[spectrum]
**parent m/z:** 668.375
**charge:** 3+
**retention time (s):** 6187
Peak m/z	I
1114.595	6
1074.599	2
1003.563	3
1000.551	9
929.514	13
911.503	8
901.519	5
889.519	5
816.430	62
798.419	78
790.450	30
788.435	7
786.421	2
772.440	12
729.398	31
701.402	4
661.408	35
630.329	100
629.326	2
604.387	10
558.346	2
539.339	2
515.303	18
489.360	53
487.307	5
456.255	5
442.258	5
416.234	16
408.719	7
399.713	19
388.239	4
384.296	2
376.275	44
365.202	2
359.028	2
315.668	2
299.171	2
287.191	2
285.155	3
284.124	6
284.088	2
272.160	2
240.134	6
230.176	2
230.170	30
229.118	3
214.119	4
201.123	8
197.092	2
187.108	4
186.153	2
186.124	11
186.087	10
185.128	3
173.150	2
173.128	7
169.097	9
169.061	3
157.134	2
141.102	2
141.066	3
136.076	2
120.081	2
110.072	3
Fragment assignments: 376.275 is y1+ +K(tmt), 489.360 is y2+ +L, 604.387 is y3+ +D, 661.408 is y4+ +G, 790.450 is y5+ +E, 889.519 is y6+ +V, 1003.563 is y7+ +N, 1074.599 is y8+ +A, 287.191 is b1+ +(tmt)-G, 416.234 is b2+ +E, 515.303 is b3+ +V, 630.329 is b4+ +D, 729.398 is b5+ +V, 816.430 is b6+ +S, 929.514 is b7+ +L, 1000.551 is b8+ +A, 1114.595 is b9+ +N, 772.440 is y5-H2O+, 798.419 is b6-H2O+, 911.503 is b7-H2O+, 388.239 is a2+, 487.307 is a3+, 701.402 is a5+, 788.435 is a6+, 901.519 is a7+, 157.134 is LA-CO internal, 169.097 is VS-H2O internal, 173.128 is SL-CO internal, 185.128 is LA internal, 186.087 is AN internal, 186.124 is NV-CO internal, 187.108 is VS internal, 201.123 is SL internal, 214.119 is NV internal, 229.118 is EV internal, 272.160 is SLA internal, 285.155 is ANV internal, 299.171 is LAN internal, 230.170 is tag ion
What it could be:
1. (tmt)-GEVDVSLANVEGDLK(tmt), 0.99
Modifications: a TMT 6/10/11-plex tag on the N-terminus and a TMT 6/10/11-plex tag on K15 | Elemental formula: C81[13C]8H149N19[15N]2O30 | Calculated mass: 2002.0988 Da | Matched intensity: 88% | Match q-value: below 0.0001 | Precursor neutral mass: 2002.103 Da | Stretches of unproven order: none

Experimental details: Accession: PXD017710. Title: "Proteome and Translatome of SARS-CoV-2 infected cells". Sample: Homo sapiens. Conditions of this sample: run type: fraction series; material: cells; fraction: 2. Proteolytic enzyme: trypsin. The spectra come from Q Exactive HF, and fragmentation was by HCD.